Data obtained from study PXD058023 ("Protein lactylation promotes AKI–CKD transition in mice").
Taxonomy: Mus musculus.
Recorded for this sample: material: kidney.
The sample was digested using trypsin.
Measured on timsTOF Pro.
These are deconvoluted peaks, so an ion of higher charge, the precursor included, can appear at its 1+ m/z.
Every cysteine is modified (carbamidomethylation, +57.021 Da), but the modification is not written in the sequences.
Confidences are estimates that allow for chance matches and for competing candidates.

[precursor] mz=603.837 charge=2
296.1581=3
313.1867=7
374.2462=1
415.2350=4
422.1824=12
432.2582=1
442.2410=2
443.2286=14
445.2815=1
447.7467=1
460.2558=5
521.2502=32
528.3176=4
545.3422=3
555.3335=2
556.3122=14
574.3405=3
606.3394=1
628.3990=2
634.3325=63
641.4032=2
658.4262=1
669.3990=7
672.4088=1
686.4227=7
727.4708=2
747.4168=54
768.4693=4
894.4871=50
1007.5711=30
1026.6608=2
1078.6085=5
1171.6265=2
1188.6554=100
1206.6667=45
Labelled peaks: 422.1824 is y3; 521.2502 is y4; 634.3325 is y5; 747.4168 is y6; 894.4871 is y7; 447.7467 is y7^2+; 1007.5711 is y8; 1078.6085 is y9; 313.1867 is b3; 460.2558 is b4; 686.4227 is b6; 296.1581 is b3-NH3; 442.2410 is b4-H2O; 443.2286 is b4-NH3; 555.3335 is b5-H2O; 556.3122 is b5-NH3; 669.3990 is b6-NH3; 768.4693 is b7-NH3; 432.2582 is a4; 658.4262 is a6; 1206.6667 is prec; 374.2462 is internal LFL; 445.2815 is internal ALFL
Sequence: QALFLLVCSR (near certain, 99%)
Modified residues: only the fixed ones; Chemical formula: C54H91N15O14S; Backbone bonds with an ion: 7 of 9; Source protein: Hydroxylysine kinase (Hykk, Q5U5V2); Position in protein: 306-315; Protein's organism: Mus musculus; Precursor neutral mass: 1205.659 Da; Order not fixed by the main ion series: C8-R10